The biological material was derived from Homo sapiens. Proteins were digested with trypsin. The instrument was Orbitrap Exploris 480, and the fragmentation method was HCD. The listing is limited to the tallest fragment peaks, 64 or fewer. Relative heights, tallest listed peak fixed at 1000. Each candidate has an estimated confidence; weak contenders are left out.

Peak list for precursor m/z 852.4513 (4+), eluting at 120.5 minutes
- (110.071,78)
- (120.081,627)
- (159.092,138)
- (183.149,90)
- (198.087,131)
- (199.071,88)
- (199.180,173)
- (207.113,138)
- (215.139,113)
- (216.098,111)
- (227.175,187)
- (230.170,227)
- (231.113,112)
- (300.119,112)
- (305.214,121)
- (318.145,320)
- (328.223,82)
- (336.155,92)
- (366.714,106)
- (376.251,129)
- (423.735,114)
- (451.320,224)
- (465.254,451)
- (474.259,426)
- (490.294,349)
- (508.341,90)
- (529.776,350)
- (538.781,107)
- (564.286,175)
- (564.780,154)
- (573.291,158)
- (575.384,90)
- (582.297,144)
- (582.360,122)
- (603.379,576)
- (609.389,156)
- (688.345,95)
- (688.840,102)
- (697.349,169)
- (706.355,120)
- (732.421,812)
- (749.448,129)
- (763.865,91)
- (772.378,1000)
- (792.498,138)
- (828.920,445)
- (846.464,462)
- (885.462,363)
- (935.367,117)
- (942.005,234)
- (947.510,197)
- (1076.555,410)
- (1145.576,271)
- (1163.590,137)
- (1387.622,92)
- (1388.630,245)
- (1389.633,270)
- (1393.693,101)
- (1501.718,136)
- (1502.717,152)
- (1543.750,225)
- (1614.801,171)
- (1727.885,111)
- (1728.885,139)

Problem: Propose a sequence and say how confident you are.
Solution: (+304.21)-ANIENTESFTLLIIPEC(+57.02)NRYDTGK(+304.21)
Estimated confidence: 0.99

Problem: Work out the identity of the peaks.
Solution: 120.081 -> imm. F | 198.087 -> int(NT-H2O) | 199.180 -> int(LL-CO) | 215.139 -> int(TL) | 216.098 -> int(NT) | 227.175 -> int(LL) | 305.214 -> tag ion | 318.145 -> int(SFT-H2O) | 328.223 -> int(TLL) | 336.155 -> int(SFT) | 376.251 -> b1 | 451.320 -> y1 | 490.294 -> b2 | 508.341 -> y2 | 575.384 -> a3 | 603.379 -> b3 | 609.389 -> y3 | 732.421 -> b4 | 763.865 -> y10-NH3++ | 772.378 -> y10++ | 828.920 -> y11++ | 846.464 -> b5 | 885.462 -> y12++ | 942.005 -> y13++ | 947.510 -> b6 | 1076.555 -> b7 | 1145.576 -> b8-H2O | 1163.590 -> b8 | 1393.693 -> b10-H2O | 1543.750 -> y10

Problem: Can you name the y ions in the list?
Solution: y1, y2, y3, y10, y11, y12 and y13.

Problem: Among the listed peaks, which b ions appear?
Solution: b1, b2, b3, b4, b5, b6, b7 and b8.